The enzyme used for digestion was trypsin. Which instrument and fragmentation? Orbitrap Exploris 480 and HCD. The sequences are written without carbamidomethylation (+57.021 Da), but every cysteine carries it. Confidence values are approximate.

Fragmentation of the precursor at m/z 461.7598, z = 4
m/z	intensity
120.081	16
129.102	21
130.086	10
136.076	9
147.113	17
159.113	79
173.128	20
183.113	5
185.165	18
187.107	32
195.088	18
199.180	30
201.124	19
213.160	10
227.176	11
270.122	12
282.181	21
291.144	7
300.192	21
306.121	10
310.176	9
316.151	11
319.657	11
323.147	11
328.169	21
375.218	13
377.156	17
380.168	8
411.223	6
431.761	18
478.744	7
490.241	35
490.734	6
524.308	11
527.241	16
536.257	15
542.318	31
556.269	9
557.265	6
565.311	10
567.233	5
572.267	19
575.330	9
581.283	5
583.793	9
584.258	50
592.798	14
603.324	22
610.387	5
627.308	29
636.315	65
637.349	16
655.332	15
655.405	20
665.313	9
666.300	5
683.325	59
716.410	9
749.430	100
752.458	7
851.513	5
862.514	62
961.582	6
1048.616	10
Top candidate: GHQGFGVLSVILAN[Ammonia-loss]HAIK [70%]
Observed mass: 1843.010 Da
Annotated peaks: 120.081 immonium F | 129.102 y1-H2O | 130.086 y1-NH3 | 147.113 y1 | 195.088 b2 | 282.181 int. VLS-H2O | 300.192 int. VLS | 306.121 b3-NH3 | 323.147 b3 | 375.218 y7++ | 377.156 int. AN[Ammonia-loss]HA | 380.168 b4 | 431.761 y8++ | 527.241 b5 | 565.311 y5 | 567.233 b6-NH3 | 584.258 b6 | 655.332 a7 | 665.313 b7-H2O | 666.300 b7-NH3 | 683.325 b7 | 749.430 y7 | 862.514 y8 | 961.582 y9 | 1048.616 y10